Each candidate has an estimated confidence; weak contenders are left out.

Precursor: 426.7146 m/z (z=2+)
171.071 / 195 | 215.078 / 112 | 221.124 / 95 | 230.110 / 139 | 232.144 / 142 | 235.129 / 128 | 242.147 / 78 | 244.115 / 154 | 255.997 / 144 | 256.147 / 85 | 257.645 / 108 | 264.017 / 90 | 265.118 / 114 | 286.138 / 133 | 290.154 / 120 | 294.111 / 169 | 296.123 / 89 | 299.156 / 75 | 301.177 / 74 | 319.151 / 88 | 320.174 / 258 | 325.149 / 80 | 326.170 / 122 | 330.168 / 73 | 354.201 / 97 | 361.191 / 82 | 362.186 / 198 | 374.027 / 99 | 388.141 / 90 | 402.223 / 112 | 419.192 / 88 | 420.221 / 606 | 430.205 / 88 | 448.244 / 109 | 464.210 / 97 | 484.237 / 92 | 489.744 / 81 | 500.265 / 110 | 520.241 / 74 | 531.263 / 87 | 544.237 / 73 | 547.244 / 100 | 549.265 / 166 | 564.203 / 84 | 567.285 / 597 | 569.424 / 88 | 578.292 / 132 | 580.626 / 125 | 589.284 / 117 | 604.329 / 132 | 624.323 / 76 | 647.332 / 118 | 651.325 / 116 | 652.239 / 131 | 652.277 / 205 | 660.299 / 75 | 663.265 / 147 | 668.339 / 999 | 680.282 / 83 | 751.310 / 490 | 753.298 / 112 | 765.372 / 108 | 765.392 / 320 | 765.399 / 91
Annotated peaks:
232.144,y2
420.221,y4
567.285,y5
668.339,y6
765.392,y7
286.138,b3
660.299,b7-H2O
Leading candidate: SPTFTSGR, firm
PTMs: none
Formula: C36H57N11O13
Calculated monoisotopic mass: 851.4137 Da
Error: +1.1 ppm
Matched intensity: 30%
Precursor neutral mass: 851.415 Da
Residues whose order the peaks leave open: T5-S6, G7-R8

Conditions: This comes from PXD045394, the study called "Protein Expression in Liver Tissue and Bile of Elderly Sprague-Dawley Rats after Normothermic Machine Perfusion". Origin (species): Rattus norvegicus. Recorded for this sample: strain: Sprague-Dawley; material: liver tissue. The digestion used trypsin. Acquisition instrument: impact II.